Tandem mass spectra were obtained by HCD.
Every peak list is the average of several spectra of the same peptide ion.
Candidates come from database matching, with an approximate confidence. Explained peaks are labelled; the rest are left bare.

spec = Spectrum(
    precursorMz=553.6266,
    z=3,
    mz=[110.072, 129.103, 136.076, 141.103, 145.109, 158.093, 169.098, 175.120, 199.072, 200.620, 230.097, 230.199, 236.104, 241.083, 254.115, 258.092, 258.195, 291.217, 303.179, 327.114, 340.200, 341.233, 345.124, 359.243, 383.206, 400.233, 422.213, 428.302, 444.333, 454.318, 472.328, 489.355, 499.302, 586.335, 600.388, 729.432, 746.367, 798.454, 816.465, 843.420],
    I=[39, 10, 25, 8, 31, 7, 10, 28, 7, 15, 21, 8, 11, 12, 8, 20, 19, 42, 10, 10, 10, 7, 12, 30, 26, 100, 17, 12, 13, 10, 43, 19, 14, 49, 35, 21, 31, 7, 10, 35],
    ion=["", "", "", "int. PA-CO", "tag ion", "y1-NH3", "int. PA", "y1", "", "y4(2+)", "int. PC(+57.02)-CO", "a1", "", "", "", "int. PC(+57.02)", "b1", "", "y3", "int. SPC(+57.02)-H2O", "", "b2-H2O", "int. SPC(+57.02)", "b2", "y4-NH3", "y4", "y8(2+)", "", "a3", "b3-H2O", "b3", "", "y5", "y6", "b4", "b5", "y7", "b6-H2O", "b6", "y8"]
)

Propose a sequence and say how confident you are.
(+144.10)-ITLQESPC(+57.02)SVPAGR (confidence 99%)